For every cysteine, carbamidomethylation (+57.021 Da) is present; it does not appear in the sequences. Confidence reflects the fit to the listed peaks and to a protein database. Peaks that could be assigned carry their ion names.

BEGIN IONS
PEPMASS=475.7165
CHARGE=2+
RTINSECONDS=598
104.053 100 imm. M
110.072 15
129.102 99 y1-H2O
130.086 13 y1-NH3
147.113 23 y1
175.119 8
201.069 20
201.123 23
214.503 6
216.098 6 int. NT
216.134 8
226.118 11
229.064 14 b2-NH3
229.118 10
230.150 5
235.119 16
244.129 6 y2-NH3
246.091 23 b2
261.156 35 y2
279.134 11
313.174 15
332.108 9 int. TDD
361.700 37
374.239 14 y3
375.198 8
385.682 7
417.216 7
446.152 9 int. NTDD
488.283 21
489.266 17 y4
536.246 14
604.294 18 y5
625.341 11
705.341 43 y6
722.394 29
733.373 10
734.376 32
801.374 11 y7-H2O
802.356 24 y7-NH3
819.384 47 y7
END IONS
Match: MNTDDINK
Match confidence: near certain, 99%
Lower-ranked matches: none close
Formula: C37H63N11O16S; Monoisotopic mass: 949.4175 Da; Share of listed intensity explained: 61%; Bond coverage: 7 of 7; Observed mass: 949.418 Da
Probable second peptide in the scan: VEPHLAER (2+, m/z 475.76): y1 175.12, b2 229.12, y3 375.20, y4 488.28, y5 625.34, y6 722.39

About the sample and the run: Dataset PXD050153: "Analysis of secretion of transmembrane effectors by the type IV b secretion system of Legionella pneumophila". Material from Legionella pneumophila was analysed. Proteins were subjected to digestion with trypsin. Fragmentation: HCD; instrument: Q Exactive.